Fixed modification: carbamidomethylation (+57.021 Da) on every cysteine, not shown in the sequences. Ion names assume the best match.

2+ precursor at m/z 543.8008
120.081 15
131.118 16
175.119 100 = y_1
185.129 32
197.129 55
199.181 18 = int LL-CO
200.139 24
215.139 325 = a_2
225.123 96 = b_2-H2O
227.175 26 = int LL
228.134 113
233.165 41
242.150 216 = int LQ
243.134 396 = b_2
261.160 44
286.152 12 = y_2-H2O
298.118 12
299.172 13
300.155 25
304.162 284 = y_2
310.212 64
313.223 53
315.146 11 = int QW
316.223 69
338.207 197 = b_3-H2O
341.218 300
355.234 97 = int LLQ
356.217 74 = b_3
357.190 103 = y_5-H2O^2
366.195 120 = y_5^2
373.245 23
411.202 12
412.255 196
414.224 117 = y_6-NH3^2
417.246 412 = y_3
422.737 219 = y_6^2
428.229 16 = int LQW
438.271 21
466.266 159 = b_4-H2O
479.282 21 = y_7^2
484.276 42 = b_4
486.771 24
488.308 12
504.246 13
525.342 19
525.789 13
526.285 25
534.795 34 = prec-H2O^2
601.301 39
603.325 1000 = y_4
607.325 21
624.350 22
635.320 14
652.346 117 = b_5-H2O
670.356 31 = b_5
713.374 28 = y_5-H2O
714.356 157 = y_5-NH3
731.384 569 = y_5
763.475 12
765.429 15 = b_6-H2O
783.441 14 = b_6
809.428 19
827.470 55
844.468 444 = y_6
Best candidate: ELLQWLER (confident, 99%)
Modified residues: none | Theoretical neutral mass: 1085.5869 Da | Share of listed intensity explained: 79% | Measured neutral mass: 1085.587 Da | Residues whose order the peaks leave open: none

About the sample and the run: Sample conditions: run type: standard. These are HCD spectra. No biological sample was used; the peptides were synthesised.